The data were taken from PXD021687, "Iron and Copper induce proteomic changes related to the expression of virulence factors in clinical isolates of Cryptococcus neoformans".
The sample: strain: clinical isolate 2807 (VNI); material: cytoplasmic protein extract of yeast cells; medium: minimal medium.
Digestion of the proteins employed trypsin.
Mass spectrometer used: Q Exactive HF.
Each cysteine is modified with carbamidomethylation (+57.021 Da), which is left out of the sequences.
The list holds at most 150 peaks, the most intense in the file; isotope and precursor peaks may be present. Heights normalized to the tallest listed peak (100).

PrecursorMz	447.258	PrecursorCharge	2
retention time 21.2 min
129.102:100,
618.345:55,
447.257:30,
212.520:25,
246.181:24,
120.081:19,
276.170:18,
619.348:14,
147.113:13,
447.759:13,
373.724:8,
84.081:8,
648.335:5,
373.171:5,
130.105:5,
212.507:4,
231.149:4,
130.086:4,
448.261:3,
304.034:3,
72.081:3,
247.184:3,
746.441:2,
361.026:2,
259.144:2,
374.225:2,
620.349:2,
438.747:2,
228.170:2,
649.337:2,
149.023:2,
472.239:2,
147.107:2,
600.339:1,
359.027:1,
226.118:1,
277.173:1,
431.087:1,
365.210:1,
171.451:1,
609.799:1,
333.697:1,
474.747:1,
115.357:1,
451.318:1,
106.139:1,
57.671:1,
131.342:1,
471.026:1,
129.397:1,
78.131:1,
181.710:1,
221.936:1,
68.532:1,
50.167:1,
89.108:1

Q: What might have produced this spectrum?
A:
#1 FKGSVEVK: 99%

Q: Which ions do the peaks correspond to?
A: 72.081 [immonium V]; 84.081 [immonium K-NH3]; 120.081 [immonium F]; 129.102 [y1-H2O]; 130.086 [y1-NH3]; 130.105 [y1-H2O M+1]; 147.113 [y1]; 228.170 [y2-H2O]; 246.181 [y2]; 247.184 [y2 M+1]; 259.144 [b2-NH3]; 276.170 [b2]; 277.173 [b2 M+1]; 365.210 [y7-NH3^2]; 373.171 [int GSVE]; 373.724 [y7^2]; 374.225 [y7^2 M+1]; 438.747 [precursor-NH3^2]; 447.257 [precursor^2]; 447.759 [precursor^2 M+1]; 448.261 [precursor^2 M+2]; 600.339 [y6-H2O]; 618.345 [y6]; 619.348 [y6 M+1]; 620.349 [y6 M+2]; 648.335 [b6]; 649.337 [b6 M+1]; 746.441 [y7]